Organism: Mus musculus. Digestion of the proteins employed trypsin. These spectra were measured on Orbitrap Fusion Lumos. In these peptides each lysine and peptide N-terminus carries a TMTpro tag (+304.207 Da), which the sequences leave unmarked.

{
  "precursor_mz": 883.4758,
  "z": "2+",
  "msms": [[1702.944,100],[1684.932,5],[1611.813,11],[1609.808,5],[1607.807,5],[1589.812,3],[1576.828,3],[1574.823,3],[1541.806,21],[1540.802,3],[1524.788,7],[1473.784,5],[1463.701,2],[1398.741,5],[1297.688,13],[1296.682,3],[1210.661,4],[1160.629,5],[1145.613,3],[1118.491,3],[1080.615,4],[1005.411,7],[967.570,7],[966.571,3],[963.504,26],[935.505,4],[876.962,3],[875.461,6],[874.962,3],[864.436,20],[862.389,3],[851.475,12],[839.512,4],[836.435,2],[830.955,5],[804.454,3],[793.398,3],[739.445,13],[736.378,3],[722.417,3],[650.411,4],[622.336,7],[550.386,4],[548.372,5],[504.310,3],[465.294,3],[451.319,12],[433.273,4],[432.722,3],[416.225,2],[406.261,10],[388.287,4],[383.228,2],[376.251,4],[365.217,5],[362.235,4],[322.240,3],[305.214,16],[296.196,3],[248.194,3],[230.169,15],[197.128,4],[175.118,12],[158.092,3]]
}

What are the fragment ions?
963.504,b7
864.436,b6
305.214,intact tag
739.445,y7-CH4SO
175.118,y1
851.475,precursor-CH4SO++
406.261,b1
622.336,b3
935.505,a7
1080.615,y11-CH4SO
966.571,y10-CH4SO
465.294,a2
793.398,b5
158.092,y1-NH3
736.378,b4
1296.682,y13-CH4SO
874.962,precursor-NH3++

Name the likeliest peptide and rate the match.
TSENGAVPVVSVM(ox)R
Confidence: 99%

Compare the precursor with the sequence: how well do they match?
The deviation from the calculated m/z of 883.4755 is +0.3 ppm.

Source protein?
Exosome complex component CSL4 (Exosc1, Q9DAA6), residues 44 to 57.